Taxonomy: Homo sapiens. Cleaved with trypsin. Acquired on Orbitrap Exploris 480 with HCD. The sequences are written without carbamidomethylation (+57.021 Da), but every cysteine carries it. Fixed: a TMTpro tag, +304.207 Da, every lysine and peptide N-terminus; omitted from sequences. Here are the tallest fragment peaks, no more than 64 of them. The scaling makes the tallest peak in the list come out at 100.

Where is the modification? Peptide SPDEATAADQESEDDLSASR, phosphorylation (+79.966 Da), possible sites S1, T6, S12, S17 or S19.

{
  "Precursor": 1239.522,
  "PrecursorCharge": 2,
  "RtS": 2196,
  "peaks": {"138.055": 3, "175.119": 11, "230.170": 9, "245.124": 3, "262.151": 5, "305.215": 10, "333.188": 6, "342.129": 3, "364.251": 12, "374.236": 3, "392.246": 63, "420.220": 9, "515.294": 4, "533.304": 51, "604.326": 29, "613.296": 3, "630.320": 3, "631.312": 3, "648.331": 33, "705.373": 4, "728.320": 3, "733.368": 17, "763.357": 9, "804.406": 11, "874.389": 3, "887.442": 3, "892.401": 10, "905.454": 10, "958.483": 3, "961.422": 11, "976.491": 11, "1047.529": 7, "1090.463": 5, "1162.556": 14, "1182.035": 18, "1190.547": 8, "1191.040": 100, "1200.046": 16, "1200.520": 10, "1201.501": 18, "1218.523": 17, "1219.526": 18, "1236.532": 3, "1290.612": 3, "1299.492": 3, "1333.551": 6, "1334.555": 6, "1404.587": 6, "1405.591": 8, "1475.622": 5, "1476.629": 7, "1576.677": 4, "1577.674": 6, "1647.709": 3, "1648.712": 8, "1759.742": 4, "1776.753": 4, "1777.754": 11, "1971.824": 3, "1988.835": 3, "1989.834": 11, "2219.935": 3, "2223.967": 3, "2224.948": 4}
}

The location is S12: SPDEATAADQES(ph)EDDLSASR. S12 fits y5 at 533.304, y6 at 648.331 and y8 at 892.401; the alternative, S17, fails to. S12 accounts for b6 at 905.454, b7 at 976.491 and b9 at 1162.556, which T6 cannot do. Take y5 at 533.304, y6 at 648.331 and y8 at 892.401: this evidence fits S12 and not S19.

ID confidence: very high
Labelled peaks: 175.119 is y1, 262.151 is y2, 333.188 is y3, 420.220 is y4, 533.304 is y5, 648.331 is y6, 763.357 is y7, 892.401 is y8, 392.246 is b1, 604.326 is b3, 733.368 is b4, 804.406 is b5, 905.454 is b6, 976.491 is b7, 1047.529 is b8, 1162.556 is b9, 1290.612 is b10, 245.124 is y2-NH3, 515.294 is y5-H2O, 630.320 is y6-H2O, 874.389 is y8-H2O, 961.422 is y9-H3PO4, 1090.463 is y10-H3PO4, 1218.523 is y11-H3PO4, 1333.551 is y12-H3PO4, 1404.587 is y13-H3PO4, 1475.622 is y14-H3PO4, 1576.677 is y15-H3PO4, 1647.709 is y16-H3PO4, 1776.753 is y17-H3PO4, 1988.835 is y19-H3PO4, 887.442 is b6-H2O, 958.483 is b7-H2O, 364.251 is a1, 705.373 is a4, 1190.547 is p-H3PO4^2+, 342.129 is internal PDE, 305.215 is cleaved tag, 1219.526 is y11-H3PO4 iso1, 1334.555 is y12-H3PO4 iso1, 1405.591 is y13-H3PO4 iso1, 1476.629 is y14-H3PO4 iso1, 1577.674 is y15-H3PO4 iso1